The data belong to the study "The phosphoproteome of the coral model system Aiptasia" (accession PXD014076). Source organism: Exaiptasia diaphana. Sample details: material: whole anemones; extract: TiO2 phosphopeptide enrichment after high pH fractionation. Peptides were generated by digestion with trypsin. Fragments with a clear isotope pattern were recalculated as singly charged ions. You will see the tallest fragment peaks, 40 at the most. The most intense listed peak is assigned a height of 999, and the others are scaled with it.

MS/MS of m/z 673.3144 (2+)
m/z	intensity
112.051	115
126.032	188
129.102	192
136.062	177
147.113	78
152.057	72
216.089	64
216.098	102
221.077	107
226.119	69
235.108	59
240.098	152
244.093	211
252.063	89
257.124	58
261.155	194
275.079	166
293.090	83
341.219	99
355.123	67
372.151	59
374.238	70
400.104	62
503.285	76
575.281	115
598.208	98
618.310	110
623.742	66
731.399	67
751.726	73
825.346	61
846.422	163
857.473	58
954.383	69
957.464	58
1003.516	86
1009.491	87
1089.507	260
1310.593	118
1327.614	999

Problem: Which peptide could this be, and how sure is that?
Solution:
1. QQDQDLDEINK (prob. 99%)

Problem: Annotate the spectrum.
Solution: 129.102 y_1-H2O+ | 147.113 y_1+ | 240.098 b_2-NH3+ | 257.124 b_2+ | 261.155 y_2+ | 355.123 b_3-NH3+ | 372.151 b_3+ | 374.238 y_3+ | 503.285 y_4+ | 598.208 b_5-NH3+ | 618.310 y_5+ | 731.399 y_6+ | 825.346 b_7-H2O+ | 846.422 y_7+ | 954.383 b_8-H2O+ | 957.464 y_8-NH3+ | 1089.507 y_9+

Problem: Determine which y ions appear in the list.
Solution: y1, y2, y3, y4, y5, y6, y7 and y9.

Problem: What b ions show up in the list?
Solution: b2 and b3.

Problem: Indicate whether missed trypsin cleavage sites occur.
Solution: No.